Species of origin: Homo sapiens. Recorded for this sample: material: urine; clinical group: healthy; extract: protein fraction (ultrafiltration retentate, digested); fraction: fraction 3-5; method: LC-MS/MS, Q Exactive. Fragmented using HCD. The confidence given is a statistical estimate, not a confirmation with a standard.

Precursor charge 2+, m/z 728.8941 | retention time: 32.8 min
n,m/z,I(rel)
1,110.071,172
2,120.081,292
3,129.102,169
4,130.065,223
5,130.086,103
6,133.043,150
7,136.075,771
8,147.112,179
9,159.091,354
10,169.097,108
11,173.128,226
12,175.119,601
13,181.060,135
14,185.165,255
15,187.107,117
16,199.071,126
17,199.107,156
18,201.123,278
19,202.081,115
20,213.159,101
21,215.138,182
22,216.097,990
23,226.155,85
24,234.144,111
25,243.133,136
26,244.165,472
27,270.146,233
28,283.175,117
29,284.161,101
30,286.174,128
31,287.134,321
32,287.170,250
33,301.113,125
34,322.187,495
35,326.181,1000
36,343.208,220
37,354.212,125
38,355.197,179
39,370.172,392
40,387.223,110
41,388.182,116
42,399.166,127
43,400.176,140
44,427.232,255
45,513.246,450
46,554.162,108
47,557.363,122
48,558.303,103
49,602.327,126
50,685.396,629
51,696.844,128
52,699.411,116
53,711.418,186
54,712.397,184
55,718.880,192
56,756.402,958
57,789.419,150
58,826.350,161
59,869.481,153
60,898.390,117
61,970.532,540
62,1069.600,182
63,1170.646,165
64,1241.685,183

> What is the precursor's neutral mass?
Evaluating 2 × (m/z − 1.00728) gives 1455.774 Da.

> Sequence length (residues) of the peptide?
It contains 13 residues.

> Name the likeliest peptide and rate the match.
SQATVTLPTWQPK (very high, 99%)

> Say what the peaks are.
ion	m/z
y1	147.112
y2	244.165
y4	558.303
y6	756.402
y7	869.481
y8	970.532
y9	1069.600
y10	1170.646
y11	1241.685
b2	216.097
b3	287.134
b4	388.182
y1-H2O	129.102
y1-NH3	130.086
y2-H2O	226.155
y3-H2O	354.212
y3-NH3	355.197
b2-NH3	199.071
b4-H2O	370.172
int. PTWQ	513.246
immonium W	159.091